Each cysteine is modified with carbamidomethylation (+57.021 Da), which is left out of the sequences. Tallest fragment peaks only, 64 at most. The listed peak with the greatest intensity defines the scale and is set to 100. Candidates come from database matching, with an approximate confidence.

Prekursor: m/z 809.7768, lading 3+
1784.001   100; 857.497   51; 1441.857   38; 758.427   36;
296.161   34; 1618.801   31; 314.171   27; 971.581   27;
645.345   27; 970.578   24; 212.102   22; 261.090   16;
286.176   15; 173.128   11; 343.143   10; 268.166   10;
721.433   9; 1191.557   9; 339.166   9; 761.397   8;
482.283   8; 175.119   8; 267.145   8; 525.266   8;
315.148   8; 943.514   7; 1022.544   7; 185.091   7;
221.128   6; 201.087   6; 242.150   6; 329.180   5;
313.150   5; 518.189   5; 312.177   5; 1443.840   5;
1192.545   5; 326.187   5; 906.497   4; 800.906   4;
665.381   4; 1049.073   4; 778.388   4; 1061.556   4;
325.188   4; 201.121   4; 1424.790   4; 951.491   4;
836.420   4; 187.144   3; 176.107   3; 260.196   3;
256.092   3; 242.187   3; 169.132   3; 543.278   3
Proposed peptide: [+42.0106]-ASIQTTPGGMPVLILKEGTKESK
Match probability: 90%
Modifications: acetylation on the N-terminus; Elemental formula: C106H183N27O35S; Bond coverage: 7 of 22; Protein's organism: Nitrososphaera viennensis; Measured neutral mass: 2426.309 Da
Marked peaks: 201.087 is b2, 212.102 is int(PGG), 286.176 is a3, 296.161 is b3-H2O, 313.150 is int(TPGG), 314.171 is b3, 329.180 is int(SIQ), 343.143 is int(PGGM), 525.266 is b5-H2O, 543.278 is b5, 721.433 is y13^2+, 778.388 is y7, 906.497 is y8, 1049.073 is y20-NH3^2+, 1441.857 is y13, 1784.001 is y17

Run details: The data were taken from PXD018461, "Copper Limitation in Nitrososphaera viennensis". The sample originates from Nitrososphaera viennensis EN76. Conditions of this sample: strain: EN76; material: cells; treatment: copper limitation (TETA chelator); time: 13 days; extract: TRIzol protein extract. Enzyme used for proteolysis: trypsin. MS instrument: Q Exactive Plus. The peak lists were processed by MaxQuant, which moves fragments of known charge to their 1+ m/z.